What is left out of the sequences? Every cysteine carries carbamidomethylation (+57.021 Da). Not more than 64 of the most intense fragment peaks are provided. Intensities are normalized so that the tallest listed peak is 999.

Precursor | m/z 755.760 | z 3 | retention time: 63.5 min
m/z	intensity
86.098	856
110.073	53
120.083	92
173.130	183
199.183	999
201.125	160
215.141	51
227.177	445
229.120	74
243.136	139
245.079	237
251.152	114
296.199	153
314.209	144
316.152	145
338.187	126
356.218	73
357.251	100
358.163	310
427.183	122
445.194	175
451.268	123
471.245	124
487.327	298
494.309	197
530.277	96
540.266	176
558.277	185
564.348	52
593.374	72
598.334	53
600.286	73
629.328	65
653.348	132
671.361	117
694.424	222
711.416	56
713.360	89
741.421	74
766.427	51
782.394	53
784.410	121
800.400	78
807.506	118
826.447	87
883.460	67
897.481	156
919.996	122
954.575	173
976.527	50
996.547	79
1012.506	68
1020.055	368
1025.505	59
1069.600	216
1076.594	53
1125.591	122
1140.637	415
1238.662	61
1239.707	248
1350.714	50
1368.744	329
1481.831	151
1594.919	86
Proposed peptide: LLSLDELLEVADFITVHLPK - 99%
Modified residues: none
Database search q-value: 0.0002
Measured neutral mass: 2264.258 Da
Order taken from the database: D5-E6, L18-K20
Peak annotations:
357.251 y3
494.309 y4
593.374 y5
694.424 y6
807.506 y7
954.575 y8
1069.600 y9
1140.637 y10
1239.707 y11
1368.744 y12
1481.831 y13
741.421 y13 2+
1594.919 y14
919.996 y16 2+
1020.055 y18 2+
1076.594 y19 2+
227.177 b2
314.209 b3
671.361 b6
296.199 b3-H2O
653.348 b6-H2O
766.427 b7-H2O
199.183 a2
173.130 internal LS-CO
201.125 internal LS
229.120 internal LD
251.152 internal HL
316.152 internal SLD
356.218 internal ELL
358.163 internal LDE
445.194 internal SLDE
451.268 internal ITVH
471.245 internal LDEL
86.098 L/I immonium
110.073 H immonium
120.083 F immonium

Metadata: organism=Streptomyces globisporus. Protein cleavage by trypsin. MS/MS acquired on TripleTOF 5600.